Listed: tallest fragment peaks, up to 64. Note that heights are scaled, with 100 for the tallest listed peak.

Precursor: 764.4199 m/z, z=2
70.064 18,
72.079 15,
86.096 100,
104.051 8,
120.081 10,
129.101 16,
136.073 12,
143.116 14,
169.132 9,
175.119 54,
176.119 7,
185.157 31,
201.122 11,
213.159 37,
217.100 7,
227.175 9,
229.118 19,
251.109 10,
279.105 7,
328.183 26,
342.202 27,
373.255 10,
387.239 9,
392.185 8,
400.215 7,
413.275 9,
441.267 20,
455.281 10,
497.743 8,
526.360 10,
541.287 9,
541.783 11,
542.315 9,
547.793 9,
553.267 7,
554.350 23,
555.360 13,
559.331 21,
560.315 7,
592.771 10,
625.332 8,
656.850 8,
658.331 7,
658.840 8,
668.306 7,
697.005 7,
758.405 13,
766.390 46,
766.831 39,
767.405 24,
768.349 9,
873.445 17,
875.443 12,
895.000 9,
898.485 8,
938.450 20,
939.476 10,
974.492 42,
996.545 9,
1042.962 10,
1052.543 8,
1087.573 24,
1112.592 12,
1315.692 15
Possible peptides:
- LVDLLTDQADAVVR, 99%
Molecular formula: C66H114N18O23
Theoretical neutral mass: 1526.8304 Da
Precursor mass error: -3.4 ppm
Source protein: Adenylosuccinate synthetase (purA, G4T2J5)
Taxon: Methylotuvimicrobium alcaliphilum
Matched peaks: 72.079 (imm V), 86.096 (imm L/I), 175.119 (y1), 201.122 (internal DL-28), 213.159 (b2), 227.175 (internal LL), 229.118 (internal DL), 328.183 (b3), 342.202 (internal DLL), 373.255 (y3), 413.275 (a4), 441.267 (b4), 526.360 (a5), 554.350 (b5), 559.331 (y5), 758.405 (y7), 873.445 (y8), 898.485 (b8), 974.492 (y9), 1087.573 (y10), 1315.692 (y12)

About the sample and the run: Organism: Methylotuvimicrobium alcaliphilum 20Z. Experimental condition: material: cells; medium: Pi medium with methane. Protein cleavage by trypsin. Recorded on 6550 iFunnel Q-TOF LC/MS.